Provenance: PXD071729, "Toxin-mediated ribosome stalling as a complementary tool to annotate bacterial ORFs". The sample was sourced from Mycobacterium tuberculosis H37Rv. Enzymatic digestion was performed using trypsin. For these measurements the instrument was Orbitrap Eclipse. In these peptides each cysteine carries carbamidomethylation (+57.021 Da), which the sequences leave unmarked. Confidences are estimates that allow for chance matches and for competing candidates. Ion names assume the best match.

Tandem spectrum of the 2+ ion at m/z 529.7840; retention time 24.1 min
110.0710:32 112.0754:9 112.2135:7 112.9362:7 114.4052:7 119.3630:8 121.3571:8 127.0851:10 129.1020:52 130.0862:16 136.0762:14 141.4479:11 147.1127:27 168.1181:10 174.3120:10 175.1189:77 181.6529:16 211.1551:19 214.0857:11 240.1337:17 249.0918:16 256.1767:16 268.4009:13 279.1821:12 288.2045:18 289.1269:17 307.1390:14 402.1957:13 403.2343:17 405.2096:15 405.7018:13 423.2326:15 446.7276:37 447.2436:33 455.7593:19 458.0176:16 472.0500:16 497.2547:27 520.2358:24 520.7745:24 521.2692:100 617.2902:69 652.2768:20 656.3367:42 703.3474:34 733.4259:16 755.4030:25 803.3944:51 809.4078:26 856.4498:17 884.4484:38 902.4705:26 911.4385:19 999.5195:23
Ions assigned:
y1	175.1189
b2	256.1767
y7(2+)	402.1957
y3	403.2343
b4-NH3	423.2326
prec-H2O(2+)	520.7745
prec-NH3(2+)	521.2692
b6	656.3367
b7	755.4030
y7	803.3944
a8	856.4498
b8	884.4484
y8	902.4705
Putative peptide: RVPSSEVER
Estimated probability: 95%
PTMs: none
Calculated monoisotopic mass: 1057.5516 Da
Error: +1.7 ppm
Intensity explained: 37%
Protein: Possible transcriptional regulatory protein (Rv0744c, O53807)
Residues: 40-48
Protein's organism: Mycobacterium tuberculosis
Neutral mass: 1057.553 Da
Order taken from the database: P3-E6